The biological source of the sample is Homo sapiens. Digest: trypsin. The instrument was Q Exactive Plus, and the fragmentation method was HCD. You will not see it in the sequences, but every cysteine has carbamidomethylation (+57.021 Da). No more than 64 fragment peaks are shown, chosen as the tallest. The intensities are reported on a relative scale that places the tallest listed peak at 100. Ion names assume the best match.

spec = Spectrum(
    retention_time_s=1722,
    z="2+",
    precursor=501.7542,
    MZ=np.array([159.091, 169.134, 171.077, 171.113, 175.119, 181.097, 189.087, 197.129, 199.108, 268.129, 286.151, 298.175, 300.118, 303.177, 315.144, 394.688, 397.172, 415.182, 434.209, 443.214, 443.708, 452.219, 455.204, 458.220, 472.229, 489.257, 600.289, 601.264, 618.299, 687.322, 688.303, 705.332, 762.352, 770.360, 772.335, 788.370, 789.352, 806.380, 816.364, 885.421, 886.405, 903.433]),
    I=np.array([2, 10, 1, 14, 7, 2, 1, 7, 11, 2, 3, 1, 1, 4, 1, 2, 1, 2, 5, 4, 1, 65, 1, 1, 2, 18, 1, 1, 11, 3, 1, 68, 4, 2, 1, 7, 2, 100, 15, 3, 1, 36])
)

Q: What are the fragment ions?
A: 175.119 -> y1; 303.177 -> y2; 489.257 -> y3; 618.299 -> y4; 705.332 -> y5; 806.380 -> y6; 903.433 -> y7; 452.219 -> y7²⁺; 197.129 -> b2; 298.175 -> b3; 286.151 -> y2-NH3; 472.229 -> y3-NH3; 600.289 -> y4-H2O; 687.322 -> y5-H2O; 688.303 -> y5-NH3; 788.370 -> y6-H2O; 789.352 -> y6-NH3; 394.688 -> y6-H2O²⁺; 885.421 -> y7-H2O; 886.405 -> y7-NH3; 443.214 -> y7-H2O²⁺; 443.708 -> y7-NH3²⁺; 169.134 -> a2; 171.077 -> internal-TS-H2O; 171.113 -> internal-PT-CO; 181.097 -> internal-PT-H2O; 189.087 -> internal-TS; 199.108 -> internal-PT; 315.144 -> internal-WQ; 415.182 -> internal-PTSE; 601.264 -> internal-PTSEW; 159.091 -> immonium W

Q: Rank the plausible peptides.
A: VPTSEWQR
Probability correct: 99%
Other contenders: nothing close

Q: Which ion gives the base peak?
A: Ion y6 is the peak at m/z 806.380: the last 6 residues (TSEWQR), charge 1+.